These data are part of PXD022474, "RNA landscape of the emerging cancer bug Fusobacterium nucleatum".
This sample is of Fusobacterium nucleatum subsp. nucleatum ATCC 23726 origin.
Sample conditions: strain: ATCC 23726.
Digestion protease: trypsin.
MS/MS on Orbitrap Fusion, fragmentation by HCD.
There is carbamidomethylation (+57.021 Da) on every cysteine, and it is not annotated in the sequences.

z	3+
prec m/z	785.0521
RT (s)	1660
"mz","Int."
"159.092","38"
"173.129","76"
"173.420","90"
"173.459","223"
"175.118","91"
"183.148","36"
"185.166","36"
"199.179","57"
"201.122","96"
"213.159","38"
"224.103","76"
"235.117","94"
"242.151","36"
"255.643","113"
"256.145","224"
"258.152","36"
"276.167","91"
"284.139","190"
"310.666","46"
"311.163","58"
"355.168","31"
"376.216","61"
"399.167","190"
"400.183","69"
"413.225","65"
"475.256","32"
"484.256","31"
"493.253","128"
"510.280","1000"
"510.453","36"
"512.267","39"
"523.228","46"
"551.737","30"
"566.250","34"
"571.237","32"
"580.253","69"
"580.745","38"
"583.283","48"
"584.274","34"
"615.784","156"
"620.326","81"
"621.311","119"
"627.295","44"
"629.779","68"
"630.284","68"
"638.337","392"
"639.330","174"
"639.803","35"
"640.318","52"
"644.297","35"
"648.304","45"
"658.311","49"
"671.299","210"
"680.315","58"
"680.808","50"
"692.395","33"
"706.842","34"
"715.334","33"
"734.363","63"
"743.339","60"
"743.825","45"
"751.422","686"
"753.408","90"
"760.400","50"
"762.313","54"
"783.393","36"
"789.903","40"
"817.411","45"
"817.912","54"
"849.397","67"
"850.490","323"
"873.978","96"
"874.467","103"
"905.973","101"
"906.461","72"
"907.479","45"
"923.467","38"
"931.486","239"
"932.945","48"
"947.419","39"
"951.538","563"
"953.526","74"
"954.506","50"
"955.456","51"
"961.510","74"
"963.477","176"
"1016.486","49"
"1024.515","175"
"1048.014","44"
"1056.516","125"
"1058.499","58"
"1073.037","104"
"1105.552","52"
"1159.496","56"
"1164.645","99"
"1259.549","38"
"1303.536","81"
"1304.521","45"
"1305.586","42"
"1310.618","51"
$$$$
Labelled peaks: 159.09: immonium W | 173.13: internal VT-CO | 175.12: y1 | 185.17: internal VL-CO | 201.12: internal VT | 213.16: internal VL | 224.10: b3-H2O | 235.12: internal PH | 242.15: internal LQ | 255.64: y4²⁺ | 256.15: internal PW-CO | 258.15: y2-H2O | 276.17: y2 | 284.14: internal PW | 310.67: y5-H2O²⁺ | 311.16: y5-NH3²⁺ | 376.22: y6²⁺ | 399.17: internal PWD | 413.23: y3 | 493.25: y4-NH3 | 510.28: y4 | 620.33: y5-H2O | 621.31: y5-NH3 | 638.34: y5 | 743.83: b14-NH3²⁺ | 751.42: y6 | 783.39: y14-NH3²⁺ | 849.40: b16-H2O²⁺ | 850.49: y7 | 905.97: y16²⁺ | 931.49: y17-CH4SO²⁺ | 951.54: y8 | 963.48: y17²⁺ | 1024.52: y18-CH4SO²⁺ | 1048.01: y18-NH3²⁺ | 1056.52: y18²⁺ | 1164.65: y11 | 1303.54: b12
First choice: GSPWDLDRM[+15.9949]DGGVTVLQPHTR - secure
Monoisotopic mass: 2352.1281 Da
Error: +2.7 ppm
From protein: Glucose-1-phosphate adenylyltransferase (glgC, Q8RF63)
Protein positions: 75-95
Species: Fusobacterium nucleatum
Observed mass: 2352.134 Da
Order taken from the database: G1-P3, L6-D10